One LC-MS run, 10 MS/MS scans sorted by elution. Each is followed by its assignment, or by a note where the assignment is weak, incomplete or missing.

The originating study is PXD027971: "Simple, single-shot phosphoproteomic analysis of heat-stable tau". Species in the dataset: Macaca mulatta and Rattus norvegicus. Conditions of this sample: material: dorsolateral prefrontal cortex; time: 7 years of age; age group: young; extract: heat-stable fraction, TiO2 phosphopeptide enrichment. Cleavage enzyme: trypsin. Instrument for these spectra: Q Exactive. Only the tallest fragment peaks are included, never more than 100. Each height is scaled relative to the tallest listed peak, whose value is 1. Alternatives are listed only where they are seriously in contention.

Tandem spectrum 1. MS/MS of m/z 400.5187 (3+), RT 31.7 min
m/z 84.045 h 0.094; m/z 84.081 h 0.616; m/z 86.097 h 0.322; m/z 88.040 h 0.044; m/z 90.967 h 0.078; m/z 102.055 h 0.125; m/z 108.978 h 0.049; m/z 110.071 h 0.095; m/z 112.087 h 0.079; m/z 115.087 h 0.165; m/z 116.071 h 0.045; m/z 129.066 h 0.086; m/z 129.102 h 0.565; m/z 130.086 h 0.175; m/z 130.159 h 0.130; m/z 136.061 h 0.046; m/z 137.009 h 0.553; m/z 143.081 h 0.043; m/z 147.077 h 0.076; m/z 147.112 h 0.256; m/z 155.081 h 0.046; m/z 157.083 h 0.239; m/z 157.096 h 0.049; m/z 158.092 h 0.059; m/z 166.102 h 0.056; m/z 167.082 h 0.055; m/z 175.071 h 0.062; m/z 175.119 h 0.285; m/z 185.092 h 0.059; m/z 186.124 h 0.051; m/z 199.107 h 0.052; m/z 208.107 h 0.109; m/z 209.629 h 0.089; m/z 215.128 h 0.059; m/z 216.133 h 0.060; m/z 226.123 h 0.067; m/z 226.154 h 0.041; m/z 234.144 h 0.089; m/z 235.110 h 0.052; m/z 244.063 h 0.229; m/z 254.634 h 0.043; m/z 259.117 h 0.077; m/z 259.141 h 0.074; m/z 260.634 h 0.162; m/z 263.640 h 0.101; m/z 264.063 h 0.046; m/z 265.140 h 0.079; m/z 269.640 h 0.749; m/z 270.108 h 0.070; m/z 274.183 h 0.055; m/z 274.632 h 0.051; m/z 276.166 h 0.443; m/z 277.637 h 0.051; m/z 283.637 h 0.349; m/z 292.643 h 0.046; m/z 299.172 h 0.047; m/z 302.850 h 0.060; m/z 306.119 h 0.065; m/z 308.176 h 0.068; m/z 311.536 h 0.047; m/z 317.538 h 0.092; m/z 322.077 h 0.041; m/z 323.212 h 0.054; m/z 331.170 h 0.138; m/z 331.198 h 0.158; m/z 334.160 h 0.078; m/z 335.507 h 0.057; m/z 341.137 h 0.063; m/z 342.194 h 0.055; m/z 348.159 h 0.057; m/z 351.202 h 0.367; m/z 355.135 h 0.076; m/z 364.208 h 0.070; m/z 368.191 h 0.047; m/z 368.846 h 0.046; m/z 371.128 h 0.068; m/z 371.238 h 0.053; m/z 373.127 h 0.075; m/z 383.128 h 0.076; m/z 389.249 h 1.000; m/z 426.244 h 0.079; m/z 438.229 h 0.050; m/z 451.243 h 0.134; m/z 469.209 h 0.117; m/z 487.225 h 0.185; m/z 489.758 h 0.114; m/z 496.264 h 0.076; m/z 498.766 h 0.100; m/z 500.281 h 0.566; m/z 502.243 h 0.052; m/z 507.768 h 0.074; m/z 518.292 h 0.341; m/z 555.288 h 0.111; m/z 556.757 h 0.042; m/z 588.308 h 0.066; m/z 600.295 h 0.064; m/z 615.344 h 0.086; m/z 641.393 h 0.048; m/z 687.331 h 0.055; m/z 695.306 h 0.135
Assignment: SSRSS(ph)PELTR
Est. probability: 75%
Other candidates: SSRS(ph)SPELTR (confidence 20%)
Too few site-determining ions to place the modification firmly.
Annotation, assuming the first: 175.12 -> y1; 276.17 -> y2; 389.25 -> y3; 518.29 -> y4; 615.34 -> y5; 308.18 -> y5^2+; 556.76 -> y9^2+; 175.07 -> b2; 331.17 -> b3; 158.09 -> y1-17; 259.14 -> y2-17; 371.24 -> y3-18; 186.12 -> y3-18^2+; 500.28 -> y4-18; 299.17 -> y5-18^2+; 507.77 -> y9-98^2+; 157.08 -> b3-18^2+; 487.23 -> b5-98; 292.64 -> b6-98^2+; 147.08 -> a2; 84.05 -> E-18 immonium; 86.10 -> L/I immonium; 102.06 -> E immonium; 112.09 -> R-17 immonium

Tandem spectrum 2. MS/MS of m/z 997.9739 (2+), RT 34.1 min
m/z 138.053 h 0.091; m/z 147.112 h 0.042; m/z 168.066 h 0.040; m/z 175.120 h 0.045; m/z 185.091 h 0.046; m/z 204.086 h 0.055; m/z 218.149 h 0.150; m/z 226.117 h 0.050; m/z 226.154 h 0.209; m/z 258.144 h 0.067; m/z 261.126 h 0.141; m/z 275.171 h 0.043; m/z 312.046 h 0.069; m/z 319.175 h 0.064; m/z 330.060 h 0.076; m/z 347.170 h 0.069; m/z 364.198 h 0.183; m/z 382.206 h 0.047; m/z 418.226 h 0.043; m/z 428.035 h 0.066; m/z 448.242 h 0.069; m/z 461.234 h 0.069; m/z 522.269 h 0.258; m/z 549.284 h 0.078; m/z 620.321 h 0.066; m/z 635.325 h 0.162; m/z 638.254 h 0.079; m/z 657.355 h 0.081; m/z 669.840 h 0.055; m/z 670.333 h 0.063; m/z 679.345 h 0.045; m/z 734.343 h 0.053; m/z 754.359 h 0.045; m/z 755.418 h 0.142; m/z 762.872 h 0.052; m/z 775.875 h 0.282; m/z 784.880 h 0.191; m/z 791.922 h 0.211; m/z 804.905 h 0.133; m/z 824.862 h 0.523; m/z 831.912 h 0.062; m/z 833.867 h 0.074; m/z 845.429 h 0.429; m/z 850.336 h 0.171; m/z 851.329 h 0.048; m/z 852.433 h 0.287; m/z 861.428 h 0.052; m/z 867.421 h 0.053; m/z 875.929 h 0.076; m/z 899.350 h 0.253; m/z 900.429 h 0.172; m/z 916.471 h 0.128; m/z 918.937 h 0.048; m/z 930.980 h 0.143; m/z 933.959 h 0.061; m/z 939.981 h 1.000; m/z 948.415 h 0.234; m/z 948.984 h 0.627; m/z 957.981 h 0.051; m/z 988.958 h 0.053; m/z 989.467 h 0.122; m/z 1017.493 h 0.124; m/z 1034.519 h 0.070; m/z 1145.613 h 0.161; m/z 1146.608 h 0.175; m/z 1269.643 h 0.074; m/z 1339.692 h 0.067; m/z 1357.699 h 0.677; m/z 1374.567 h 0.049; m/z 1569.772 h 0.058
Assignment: SASS(ph)PKPDTKAPQATTEAK
Est. probability: 70%
Other candidates: S(ph)ASSPKPDTKAPQATTEAK (confidence 15%); SAS(ph)SPKPDTKAPQATTEAK (confidence 10%)
Too few site-determining ions to place the modification firmly.
Annotation, assuming the first: 147.11 -> y1; 218.15 -> y2; 448.24 -> y4; 549.28 -> y5; 620.32 -> y6; 845.43 -> y8; 916.47 -> y9; 1145.61 -> y11; 1357.70 -> y13; 679.35 -> y13^2+; 791.92 -> y15^2+; 918.94 -> y17^2+; 638.25 -> b6; 850.34 -> b8; 1339.69 -> y13-18; 670.33 -> y13-18^2+; 875.93 -> b18-98^2+; 948.98 -> parent-98^2+; 988.96 -> parent-18^2+; 989.47 -> parent-17^2+; 1146.61 -> y11 isotope

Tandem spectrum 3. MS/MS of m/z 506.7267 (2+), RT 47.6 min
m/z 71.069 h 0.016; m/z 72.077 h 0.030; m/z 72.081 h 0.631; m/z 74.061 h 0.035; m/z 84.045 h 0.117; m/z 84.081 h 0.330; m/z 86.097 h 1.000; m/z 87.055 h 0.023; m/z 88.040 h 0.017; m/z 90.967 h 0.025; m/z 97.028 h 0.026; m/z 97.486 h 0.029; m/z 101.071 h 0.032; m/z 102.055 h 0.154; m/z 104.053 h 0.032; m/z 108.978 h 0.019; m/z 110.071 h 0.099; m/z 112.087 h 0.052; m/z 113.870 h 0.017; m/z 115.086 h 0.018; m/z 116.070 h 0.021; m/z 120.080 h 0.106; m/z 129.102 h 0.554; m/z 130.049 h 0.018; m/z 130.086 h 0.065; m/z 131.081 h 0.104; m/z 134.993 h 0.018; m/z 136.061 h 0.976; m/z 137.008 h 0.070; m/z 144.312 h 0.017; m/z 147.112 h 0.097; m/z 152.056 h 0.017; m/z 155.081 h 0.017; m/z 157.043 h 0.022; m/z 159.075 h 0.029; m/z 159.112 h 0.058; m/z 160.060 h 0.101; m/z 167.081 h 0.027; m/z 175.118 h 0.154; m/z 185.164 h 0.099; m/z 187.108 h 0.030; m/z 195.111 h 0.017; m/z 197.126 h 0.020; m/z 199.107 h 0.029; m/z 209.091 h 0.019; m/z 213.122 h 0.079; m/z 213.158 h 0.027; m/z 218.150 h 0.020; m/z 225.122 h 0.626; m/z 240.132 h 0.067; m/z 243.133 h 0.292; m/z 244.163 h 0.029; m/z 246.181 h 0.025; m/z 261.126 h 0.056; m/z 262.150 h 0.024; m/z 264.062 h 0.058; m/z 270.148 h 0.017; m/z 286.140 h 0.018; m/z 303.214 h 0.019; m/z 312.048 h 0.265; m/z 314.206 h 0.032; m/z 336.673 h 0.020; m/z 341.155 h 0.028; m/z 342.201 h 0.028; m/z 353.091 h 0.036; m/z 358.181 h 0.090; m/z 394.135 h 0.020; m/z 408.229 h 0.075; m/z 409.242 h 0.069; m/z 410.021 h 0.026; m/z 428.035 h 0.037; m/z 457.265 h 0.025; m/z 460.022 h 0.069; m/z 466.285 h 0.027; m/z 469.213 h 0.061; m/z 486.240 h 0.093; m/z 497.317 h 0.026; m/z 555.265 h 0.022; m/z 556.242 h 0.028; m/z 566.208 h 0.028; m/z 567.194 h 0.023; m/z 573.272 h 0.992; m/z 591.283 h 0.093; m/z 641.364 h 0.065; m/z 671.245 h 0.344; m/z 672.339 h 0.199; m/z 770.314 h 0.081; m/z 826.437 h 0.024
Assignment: (ac)-SLVSQNS(ph)R
Est. probability: 95%
Annotation: 175.12 -> y1; 671.25 -> y5; 770.31 -> y6; 130.05 -> b1; 243.13 -> b2; 342.20 -> b3; 358.18 -> y3-98; 486.24 -> y4-98; 566.21 -> y4-18; 567.19 -> y4-17; 573.27 -> y5-98; 672.34 -> y6-98; 336.67 -> y6-98^2+; 225.12 -> b2-18; 102.06 -> a1; 314.21 -> a3; 159.11 -> internal-VS-28; 185.16 -> internal-LV-28; 187.11 -> internal-VS; 213.16 -> internal-LV; 72.08 -> V immonium; 84.05 -> Q-17 immonium; 86.10 -> L/I immonium; 87.06 -> N immonium; 101.07 -> Q immonium; 112.09 -> R-17 immonium

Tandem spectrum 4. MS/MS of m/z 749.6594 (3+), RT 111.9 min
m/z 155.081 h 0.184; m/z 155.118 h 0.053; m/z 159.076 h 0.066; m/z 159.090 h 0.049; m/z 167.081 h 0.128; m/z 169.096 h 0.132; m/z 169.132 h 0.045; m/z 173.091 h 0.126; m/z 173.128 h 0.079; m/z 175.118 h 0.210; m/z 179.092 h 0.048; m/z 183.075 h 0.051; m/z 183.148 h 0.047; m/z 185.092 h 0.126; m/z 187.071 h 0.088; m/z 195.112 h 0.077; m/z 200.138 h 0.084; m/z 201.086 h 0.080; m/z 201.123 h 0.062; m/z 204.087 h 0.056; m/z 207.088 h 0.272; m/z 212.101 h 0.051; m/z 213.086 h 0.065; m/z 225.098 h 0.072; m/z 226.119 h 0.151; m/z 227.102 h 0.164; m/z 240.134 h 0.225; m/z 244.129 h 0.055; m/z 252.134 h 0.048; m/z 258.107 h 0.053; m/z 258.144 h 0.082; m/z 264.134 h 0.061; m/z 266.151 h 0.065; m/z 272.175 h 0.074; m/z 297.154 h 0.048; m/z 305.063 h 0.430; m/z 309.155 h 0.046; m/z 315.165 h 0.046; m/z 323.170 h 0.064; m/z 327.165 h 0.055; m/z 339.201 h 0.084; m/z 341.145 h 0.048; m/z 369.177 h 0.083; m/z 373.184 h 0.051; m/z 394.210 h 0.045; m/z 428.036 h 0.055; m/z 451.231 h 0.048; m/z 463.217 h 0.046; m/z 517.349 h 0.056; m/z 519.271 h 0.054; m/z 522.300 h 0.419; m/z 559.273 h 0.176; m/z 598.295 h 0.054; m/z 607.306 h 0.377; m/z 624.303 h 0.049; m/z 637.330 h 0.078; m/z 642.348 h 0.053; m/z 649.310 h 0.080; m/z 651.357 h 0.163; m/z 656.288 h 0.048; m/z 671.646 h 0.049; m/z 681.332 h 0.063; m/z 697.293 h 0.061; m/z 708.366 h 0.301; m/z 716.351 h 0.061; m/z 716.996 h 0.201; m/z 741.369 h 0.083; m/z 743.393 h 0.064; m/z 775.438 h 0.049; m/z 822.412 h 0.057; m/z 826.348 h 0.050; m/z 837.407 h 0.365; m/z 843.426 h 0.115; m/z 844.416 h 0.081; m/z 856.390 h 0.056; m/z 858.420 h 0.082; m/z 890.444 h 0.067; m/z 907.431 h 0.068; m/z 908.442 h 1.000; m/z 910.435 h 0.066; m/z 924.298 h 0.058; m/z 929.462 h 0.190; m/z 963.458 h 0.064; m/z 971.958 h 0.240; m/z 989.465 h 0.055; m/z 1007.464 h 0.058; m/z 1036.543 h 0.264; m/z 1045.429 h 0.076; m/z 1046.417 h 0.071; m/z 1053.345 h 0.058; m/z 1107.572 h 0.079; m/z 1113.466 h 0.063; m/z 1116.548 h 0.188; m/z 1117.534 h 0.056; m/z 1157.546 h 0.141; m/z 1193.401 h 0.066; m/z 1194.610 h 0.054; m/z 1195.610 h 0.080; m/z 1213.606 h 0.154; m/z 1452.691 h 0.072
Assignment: HS(ph)PTEYEESAKAEADAYIR
Est. probability: 95%
Annotation: 175.12 -> y1; 522.30 -> y4; 637.33 -> y5; 708.37 -> y6; 837.41 -> y7; 908.44 -> y8; 1036.54 -> y9; 1107.57 -> y10; 1194.61 -> y11; 1452.69 -> y13; 971.96 -> y17^2+; 305.06 -> b2; 924.30 -> b7; 1053.35 -> b8; 890.44 -> y8-18; 207.09 -> b2-98; 697.29 -> b6-98; 1193.40 -> b10-18; 717.00 -> parent-98^3+; 159.08 -> internal-SA; 173.09 -> internal-AE-28; 183.08 -> internal-AE-18; 187.07 -> internal-AD; 200.14 -> internal-AK; 201.09 -> internal-AE; 258.11 -> internal-ADA; 463.22 -> internal-DAYI; 1195.61 -> y11 isotope

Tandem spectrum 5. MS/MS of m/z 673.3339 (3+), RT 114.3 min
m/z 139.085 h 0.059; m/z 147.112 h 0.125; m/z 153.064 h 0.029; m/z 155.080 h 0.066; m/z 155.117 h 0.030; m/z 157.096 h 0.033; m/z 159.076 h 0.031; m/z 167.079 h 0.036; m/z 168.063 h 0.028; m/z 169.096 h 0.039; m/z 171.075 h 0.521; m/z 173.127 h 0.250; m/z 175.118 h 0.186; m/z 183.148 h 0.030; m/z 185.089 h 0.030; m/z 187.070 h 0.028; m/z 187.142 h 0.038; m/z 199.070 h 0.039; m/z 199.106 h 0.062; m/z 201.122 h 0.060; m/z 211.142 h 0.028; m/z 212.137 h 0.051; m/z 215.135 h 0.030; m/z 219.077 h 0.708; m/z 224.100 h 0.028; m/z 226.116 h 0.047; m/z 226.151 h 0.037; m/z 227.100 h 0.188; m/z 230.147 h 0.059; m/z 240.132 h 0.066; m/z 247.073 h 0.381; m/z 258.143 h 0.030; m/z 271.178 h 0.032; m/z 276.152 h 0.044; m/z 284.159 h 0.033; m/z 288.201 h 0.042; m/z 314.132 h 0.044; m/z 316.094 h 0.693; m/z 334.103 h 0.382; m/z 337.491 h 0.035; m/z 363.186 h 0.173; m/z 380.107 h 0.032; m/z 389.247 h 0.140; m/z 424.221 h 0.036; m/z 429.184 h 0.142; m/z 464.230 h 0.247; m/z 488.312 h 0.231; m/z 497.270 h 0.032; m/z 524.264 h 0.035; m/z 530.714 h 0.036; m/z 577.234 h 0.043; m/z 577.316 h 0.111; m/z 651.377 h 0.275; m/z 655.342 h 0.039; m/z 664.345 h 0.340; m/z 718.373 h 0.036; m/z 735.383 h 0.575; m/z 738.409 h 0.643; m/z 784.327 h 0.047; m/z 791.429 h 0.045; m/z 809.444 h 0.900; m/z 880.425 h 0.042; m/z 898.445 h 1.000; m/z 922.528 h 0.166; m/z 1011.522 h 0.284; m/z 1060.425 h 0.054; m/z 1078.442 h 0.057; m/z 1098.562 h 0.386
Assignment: TKS(ph)PTPESSTIASYVTLR
Est. probability: 75%
Other candidates: TKSPT(ph)PESSTIASYVTLR (confidence 15%)
Too few site-determining ions to place the modification firmly.
Annotation, assuming the first: 175.12 -> y1; 288.20 -> y2; 389.25 -> y3; 488.31 -> y4; 651.38 -> y5; 738.41 -> y6; 809.44 -> y7; 922.53 -> y8; 230.15 -> b2; 271.18 -> y2-17; 791.43 -> y7-18; 212.14 -> b2-18; 497.27 -> b5-98; 577.23 -> b5-18; 1078.44 -> b10-18; 314.13 -> internal-PES
Probable second peptide in the scan: DMSLYASLTSEK [z=2] - 147.11 -> y1; 247.07 -> b2; 276.15 -> y2; 334.10 -> b3; 363.19 -> y3; 464.23 -> y4; 577.32 -> y5; 664.35 -> y6; 735.38 -> y7; 898.45 -> y8; 1011.52 -> y9; 1098.56 -> y10

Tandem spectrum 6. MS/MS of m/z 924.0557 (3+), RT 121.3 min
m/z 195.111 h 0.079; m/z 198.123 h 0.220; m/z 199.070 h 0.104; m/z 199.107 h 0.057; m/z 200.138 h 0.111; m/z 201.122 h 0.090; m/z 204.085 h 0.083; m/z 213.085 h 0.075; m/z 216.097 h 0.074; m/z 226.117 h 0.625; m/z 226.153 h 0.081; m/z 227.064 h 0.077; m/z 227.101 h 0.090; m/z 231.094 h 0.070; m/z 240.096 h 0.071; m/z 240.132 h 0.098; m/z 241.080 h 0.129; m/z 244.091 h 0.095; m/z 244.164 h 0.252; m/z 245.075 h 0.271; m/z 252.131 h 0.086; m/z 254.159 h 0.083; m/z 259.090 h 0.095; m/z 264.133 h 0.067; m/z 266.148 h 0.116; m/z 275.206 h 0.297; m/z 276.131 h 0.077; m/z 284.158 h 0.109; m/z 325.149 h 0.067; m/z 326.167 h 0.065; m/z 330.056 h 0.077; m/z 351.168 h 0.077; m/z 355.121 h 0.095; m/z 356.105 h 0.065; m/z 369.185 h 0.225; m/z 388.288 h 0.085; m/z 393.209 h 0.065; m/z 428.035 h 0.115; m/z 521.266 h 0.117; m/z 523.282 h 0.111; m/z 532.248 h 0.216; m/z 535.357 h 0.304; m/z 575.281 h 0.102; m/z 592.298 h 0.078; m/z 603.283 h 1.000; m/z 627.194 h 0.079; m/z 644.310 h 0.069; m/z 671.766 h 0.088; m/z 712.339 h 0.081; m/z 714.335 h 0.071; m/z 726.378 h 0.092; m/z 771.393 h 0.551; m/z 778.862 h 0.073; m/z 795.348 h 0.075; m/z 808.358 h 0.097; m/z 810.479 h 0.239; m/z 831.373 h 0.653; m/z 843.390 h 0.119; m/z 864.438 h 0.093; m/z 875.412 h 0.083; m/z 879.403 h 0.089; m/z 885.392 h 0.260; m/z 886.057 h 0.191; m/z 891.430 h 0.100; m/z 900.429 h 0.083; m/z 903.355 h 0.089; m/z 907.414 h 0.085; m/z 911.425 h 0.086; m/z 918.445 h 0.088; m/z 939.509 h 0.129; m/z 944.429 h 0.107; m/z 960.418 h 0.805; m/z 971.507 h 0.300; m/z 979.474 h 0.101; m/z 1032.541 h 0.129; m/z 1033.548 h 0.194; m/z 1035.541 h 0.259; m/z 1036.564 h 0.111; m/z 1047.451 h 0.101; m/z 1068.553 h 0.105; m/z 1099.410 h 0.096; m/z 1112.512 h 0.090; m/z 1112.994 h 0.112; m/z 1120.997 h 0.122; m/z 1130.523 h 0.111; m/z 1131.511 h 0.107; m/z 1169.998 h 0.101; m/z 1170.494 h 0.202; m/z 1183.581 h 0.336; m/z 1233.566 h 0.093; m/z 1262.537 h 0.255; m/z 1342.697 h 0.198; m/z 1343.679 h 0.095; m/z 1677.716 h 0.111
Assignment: RPDYAPMESS(ph)DEEDEEFQFIKK
Est. probability: 95%
Other candidates: RPDYAPMES(ph)SDEEDEEFQFIKK (confidence 5%)
Too few site-determining ions to place the modification firmly.
Annotation, assuming the first: 275.21 -> y2; 388.29 -> y3; 535.36 -> y4; 810.48 -> y6; 939.51 -> y7; 1068.55 -> y8; 1183.58 -> y9; 592.30 -> y9^2+; 778.86 -> y12^2+; 254.16 -> b2; 369.19 -> b3; 532.25 -> b4; 603.28 -> b5; 831.37 -> b7; 960.42 -> b8; 1047.45 -> b9; 712.34 -> y11-18^2+; 351.17 -> b3-18

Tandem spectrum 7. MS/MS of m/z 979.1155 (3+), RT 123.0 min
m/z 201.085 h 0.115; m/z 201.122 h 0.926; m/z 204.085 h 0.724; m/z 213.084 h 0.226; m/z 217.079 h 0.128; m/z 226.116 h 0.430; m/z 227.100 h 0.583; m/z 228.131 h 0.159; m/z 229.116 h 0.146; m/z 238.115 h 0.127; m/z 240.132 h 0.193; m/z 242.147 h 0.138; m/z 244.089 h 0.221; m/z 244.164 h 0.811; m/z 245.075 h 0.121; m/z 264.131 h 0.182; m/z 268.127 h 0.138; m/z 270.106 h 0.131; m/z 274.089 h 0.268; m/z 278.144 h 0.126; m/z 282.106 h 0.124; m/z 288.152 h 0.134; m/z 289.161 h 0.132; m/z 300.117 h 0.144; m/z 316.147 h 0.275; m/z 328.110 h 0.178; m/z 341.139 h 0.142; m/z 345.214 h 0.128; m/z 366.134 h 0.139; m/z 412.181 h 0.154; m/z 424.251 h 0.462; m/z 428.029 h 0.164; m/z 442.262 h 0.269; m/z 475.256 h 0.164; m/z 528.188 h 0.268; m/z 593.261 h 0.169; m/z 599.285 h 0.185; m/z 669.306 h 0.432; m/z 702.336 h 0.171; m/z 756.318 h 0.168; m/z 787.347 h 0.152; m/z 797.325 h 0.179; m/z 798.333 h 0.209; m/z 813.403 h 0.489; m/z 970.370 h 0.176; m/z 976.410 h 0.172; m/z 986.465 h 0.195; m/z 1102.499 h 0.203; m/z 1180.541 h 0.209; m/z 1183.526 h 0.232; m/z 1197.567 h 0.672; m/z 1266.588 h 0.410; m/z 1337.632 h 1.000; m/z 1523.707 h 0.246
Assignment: SLSPDDAESLSVLSVAS(ph)PDTANQEPTPK
Est. probability: 90%
Annotation: 244.16 -> y2; 345.21 -> y3; 442.26 -> y4; 813.40 -> y7; 1197.57 -> y11; 599.29 -> y11^2+; 201.12 -> b2; 288.15 -> b3; 424.25 -> y4-18; 1180.54 -> y11-17; 1266.59 -> y12-98; 1337.63 -> y13-98; 1523.71 -> y15-98; 797.33 -> b8-18; 1183.53 -> b12-18; 201.09 -> internal-AE; 213.08 -> internal-PD; 217.08 -> internal-ES; 227.10 -> internal-EP; 282.11 -> internal-SPD-18; 300.12 -> internal-SPD; 328.11 -> internal-PDD; 528.19 -> internal-PDDAE

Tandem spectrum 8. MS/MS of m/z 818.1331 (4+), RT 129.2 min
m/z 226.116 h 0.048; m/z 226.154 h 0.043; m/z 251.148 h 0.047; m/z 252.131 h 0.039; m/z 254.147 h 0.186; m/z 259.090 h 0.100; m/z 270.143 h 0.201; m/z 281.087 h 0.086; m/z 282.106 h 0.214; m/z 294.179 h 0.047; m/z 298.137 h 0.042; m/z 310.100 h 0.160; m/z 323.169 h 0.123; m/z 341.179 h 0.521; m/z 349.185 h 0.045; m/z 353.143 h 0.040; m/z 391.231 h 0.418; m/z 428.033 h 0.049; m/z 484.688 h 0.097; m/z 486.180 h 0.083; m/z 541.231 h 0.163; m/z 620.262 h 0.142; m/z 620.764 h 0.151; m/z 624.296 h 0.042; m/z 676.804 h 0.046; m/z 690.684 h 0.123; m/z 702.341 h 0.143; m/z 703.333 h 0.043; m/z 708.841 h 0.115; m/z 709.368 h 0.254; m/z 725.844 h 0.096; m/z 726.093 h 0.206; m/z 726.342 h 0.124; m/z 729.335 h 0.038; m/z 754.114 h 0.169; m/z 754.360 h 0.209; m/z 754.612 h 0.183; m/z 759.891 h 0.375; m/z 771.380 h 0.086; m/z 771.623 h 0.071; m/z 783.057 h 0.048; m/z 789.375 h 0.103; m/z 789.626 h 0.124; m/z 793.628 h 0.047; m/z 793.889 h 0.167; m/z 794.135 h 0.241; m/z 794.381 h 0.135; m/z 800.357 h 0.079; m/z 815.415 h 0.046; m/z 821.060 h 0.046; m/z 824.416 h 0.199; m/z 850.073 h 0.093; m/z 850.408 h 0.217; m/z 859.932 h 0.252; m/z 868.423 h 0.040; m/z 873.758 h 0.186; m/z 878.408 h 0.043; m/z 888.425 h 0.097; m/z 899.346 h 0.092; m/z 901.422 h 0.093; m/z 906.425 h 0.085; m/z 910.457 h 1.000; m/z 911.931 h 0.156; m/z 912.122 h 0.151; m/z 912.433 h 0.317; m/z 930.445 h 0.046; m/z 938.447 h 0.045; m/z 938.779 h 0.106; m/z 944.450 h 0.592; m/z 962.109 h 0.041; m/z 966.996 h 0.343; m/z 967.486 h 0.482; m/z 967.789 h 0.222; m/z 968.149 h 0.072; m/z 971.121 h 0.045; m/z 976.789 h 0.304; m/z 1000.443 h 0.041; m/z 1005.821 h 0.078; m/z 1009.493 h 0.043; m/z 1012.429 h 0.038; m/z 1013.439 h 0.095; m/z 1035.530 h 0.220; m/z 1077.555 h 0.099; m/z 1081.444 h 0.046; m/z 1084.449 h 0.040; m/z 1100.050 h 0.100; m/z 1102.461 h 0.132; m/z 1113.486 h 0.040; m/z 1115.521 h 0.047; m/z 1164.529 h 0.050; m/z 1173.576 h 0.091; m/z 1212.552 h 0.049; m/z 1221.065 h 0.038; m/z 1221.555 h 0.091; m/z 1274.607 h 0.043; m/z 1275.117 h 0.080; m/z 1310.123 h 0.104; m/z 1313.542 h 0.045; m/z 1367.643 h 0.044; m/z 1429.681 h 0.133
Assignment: ASLS(ph)PDASDFEHITAETPSRPLSSTSNPFK
Est. probability: 70%
Other candidates: AS(ph)LSPDASDFEHITAETPSRPLSSTSNPFK (confidence 30%)
Too few site-determining ions to place the modification firmly.
Annotation, assuming the first: 294.18 -> y2; 391.23 -> y3; 1077.56 -> y10; 709.37 -> y13^2+; 759.89 -> y14^2+; 824.42 -> y15^2+; 859.93 -> y16^2+; 910.46 -> y17^2+; 967.00 -> y18^2+; 1035.53 -> y19^2+; 690.68 -> y19^3+; 1100.05 -> y20^2+; 1173.58 -> y21^2+; 821.06 -> y22^3+; 1274.61 -> y23^2+; 850.07 -> y23^3+; 1310.12 -> y24^2+; 873.76 -> y24^3+; 1367.64 -> y25^2+; 944.45 -> y26^3+; 815.42 -> y15-18^2+; 254.15 -> b3-18; 341.18 -> b4-98; 624.30 -> b7-98; 1102.46 -> b11-98; 620.26 -> b12-98^2+; 676.80 -> b13-98^2+; 793.63 -> parent-98^4+; 251.15 -> internal-HI; 281.09 -> internal-LS(ph); 486.18 -> internal-PDASD; 620.76 -> b12-98^2+ isotope; 850.41 -> y23^3+ isotope; 1275.12 -> y23^2+ isotope

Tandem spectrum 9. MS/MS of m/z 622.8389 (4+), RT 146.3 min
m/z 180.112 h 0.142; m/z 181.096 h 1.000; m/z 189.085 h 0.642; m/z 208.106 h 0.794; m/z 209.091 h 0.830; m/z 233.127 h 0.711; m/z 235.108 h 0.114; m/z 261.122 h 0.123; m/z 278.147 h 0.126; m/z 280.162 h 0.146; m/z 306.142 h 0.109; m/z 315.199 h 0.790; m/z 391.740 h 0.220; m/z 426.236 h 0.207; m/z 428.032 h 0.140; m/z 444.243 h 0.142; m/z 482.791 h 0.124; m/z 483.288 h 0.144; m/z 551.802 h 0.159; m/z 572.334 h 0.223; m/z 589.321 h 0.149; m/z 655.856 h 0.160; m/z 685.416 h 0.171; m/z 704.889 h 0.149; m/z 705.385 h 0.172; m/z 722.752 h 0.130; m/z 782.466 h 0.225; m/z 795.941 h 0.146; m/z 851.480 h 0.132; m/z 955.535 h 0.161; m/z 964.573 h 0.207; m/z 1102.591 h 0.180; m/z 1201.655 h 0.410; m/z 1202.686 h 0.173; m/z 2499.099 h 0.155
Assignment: QPPYQLRPSLFVLS(ph)PIKEPAK
Est. probability: 90%
Annotation: 315.20 -> y3; 444.24 -> y4; 572.33 -> y5; 685.42 -> y6; 782.47 -> y7; 391.74 -> y7^2+; 426.24 -> y4-18; 851.48 -> y8-98; 964.57 -> y9-98; 482.79 -> y9-98^2+; 208.11 -> b2-18; 209.09 -> b2-17; 306.14 -> b3-17; 704.89 -> b12-18^2+; 705.39 -> b12-17^2+; 233.13 -> internal-PY-28; 261.12 -> internal-PY; 483.29 -> y9-98^2+ isotope

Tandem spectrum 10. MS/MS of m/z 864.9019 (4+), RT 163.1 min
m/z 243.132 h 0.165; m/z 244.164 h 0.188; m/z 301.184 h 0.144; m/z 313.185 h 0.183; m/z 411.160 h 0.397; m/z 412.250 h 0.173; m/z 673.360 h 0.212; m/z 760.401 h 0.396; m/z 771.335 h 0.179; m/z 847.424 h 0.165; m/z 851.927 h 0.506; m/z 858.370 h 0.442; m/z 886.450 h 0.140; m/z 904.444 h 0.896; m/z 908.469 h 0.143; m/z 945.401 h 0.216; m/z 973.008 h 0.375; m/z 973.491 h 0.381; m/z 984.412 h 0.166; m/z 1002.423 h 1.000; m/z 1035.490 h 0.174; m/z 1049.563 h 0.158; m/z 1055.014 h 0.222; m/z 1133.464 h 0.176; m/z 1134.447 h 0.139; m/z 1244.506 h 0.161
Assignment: AKTPLVDRDLTEFSELEYSEMGSSFNVS(ph)PK
Est. probability: 90%
Annotation: 244.16 -> y2; 411.16 -> y3; 771.34 -> y6; 858.37 -> y7; 945.40 -> y8; 1002.42 -> y9; 1133.46 -> y10; 301.18 -> b3; 851.93 -> b15^2+; 908.47 -> b16^2+; 313.19 -> y3-98; 412.25 -> y4-98; 673.36 -> y6-98; 760.40 -> y7-98; 847.42 -> y8-98; 904.44 -> y9-98; 984.41 -> y9-18; 1035.49 -> y10-98; 243.13 -> internal-EL